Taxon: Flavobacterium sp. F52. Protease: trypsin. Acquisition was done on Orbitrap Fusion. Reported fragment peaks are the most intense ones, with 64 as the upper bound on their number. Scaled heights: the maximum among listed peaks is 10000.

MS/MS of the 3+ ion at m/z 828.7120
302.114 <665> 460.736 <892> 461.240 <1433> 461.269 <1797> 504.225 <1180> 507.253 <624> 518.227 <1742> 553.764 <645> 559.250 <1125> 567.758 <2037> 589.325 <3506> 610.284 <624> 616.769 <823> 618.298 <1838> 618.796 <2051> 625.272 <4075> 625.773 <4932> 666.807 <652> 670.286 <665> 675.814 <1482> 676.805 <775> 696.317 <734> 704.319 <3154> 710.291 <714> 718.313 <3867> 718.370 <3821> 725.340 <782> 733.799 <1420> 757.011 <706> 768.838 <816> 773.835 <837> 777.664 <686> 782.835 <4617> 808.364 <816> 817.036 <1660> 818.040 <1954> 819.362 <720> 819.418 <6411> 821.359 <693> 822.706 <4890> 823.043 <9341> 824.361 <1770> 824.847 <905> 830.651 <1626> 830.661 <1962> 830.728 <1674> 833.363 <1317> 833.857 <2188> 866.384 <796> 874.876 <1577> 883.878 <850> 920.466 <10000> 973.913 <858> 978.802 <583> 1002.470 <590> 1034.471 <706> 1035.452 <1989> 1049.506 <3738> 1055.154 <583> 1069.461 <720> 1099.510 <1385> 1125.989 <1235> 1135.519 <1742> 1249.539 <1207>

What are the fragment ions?
920.466	y8
823.043	precursor-NH3+++
819.418	y7
625.773	b11++ 13C
822.706	precursor-H2O+++
782.835	b13++
625.272	b11++
718.313	b12++
718.370	y6
1049.506	y9
589.325	y5
833.857	b14++ 13C
618.796	y10++ 13C
567.758	b10++
1035.452	b9
618.298	y10++
461.269	y4
824.361	b14-H2O++
518.227	b9++
874.876	b15-H2O++
675.814	y11++
1099.510	y18++
833.363	b14++
1125.989	b19++
1249.539	b11
559.250	b10-NH3++
824.847	b14-NH3++
460.736	y8++
883.878	b15++
773.835	b13-H2O++
616.769	b11-NH3++
725.340	y12++
1069.461	b18++
757.011	y19+++
302.114	DW internal
666.807	y11-H2O++

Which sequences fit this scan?
TNANYRDAEVDWETTEQNISK
Estimated probability: 99%
Other possibilities: -